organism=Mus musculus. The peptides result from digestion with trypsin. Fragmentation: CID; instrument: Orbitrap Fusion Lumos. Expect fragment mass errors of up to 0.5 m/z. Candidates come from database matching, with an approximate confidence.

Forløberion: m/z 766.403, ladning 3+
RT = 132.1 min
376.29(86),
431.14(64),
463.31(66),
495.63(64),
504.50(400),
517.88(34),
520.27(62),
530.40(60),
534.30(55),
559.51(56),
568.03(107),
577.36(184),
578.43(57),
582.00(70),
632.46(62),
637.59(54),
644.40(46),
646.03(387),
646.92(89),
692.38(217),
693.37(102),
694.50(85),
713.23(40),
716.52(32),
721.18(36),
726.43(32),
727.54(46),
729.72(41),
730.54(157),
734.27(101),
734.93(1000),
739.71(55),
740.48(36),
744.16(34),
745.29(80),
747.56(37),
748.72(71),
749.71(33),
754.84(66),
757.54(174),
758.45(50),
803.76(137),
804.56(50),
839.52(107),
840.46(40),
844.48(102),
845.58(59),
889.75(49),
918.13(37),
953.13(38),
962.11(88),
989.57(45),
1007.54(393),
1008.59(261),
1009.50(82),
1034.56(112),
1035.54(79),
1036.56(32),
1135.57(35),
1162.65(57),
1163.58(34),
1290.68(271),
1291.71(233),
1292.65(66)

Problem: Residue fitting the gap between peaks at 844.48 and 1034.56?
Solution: Between the peaks lies a gap of 190.08, matching tryptophan (W) with oxidation to kynurenine, for which the residue mass is 190.07.

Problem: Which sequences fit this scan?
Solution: [TMT6plex]-NSVNLSW[Trp->Kynurenin]QQPAFDGGSK[TMT6plex]
Certainty: fairly confident

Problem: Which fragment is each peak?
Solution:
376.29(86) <y1>,
431.14(64) <?>,
463.31(66) <y2>,
495.63(64) <?>,
504.50(400) <y8²⁺>,
517.88(34) <?>,
520.27(62) <y3>,
530.40(60) <b3>,
534.30(55) <?>,
559.51(56) <?>,
568.03(107) <?>,
577.36(184) <y4>,
578.43(57) <y4+i>,
582.00(70) <b8²⁺>,
632.46(62) <y10²⁺>,
637.59(54) <?>,
644.40(46) <b4>,
646.03(387) <b9²⁺>,
646.92(89) <?>,
692.38(217) <y5>,
693.37(102) <y5+i>,
694.50(85) <?>,
713.23(40) <?>,
716.52(32) <?>,
721.18(36) <?>,
726.43(32) <?>,
727.54(46) <y11²⁺>,
729.72(41) <?>,
730.54(157) <?>,
734.27(101) <?>,
734.93(1000) <?>,
739.71(55) <?>,
740.48(36) <?>,
744.16(34) <?>,
745.29(80) <?>,
747.56(37) <?>,
748.72(71) <?>,
749.71(33) <?>,
754.84(66) <?>,
757.54(174) <b5>,
758.45(50) <b5+i>,
803.76(137) <b12²⁺>,
804.56(50) <?>,
839.52(107) <y6>,
840.46(40) <y6+i>,
844.48(102) <b6>,
845.58(59) <b6+i>,
889.75(49) <?>,
918.13(37) <b15²⁺>,
953.13(38) <?>,
962.11(88) <?>,
989.57(45) <y8-H2O>,
1007.54(393) <y8>,
1008.59(261) <y8+i>,
1009.50(82) <?>,
1034.56(112) <b7>,
1035.54(79) <b7+i>,
1036.56(32) <?>,
1135.57(35) <y9>,
1162.65(57) <b8>,
1163.58(34) <b8+i>,
1290.68(271) <b9>,
1291.71(233) <b9+i>,
1292.65(66) <?>

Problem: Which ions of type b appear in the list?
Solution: b3, b4, b5, b6, b7, b8, b9, b12 and b15.

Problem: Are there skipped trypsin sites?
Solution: Zero missed sites.

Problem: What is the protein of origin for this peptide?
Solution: Titin (Ttn, A2ASS6), residues 28571 to 28587.

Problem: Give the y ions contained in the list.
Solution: y1, y2, y3, y4, y5, y6, y8, y9, y10 and y11.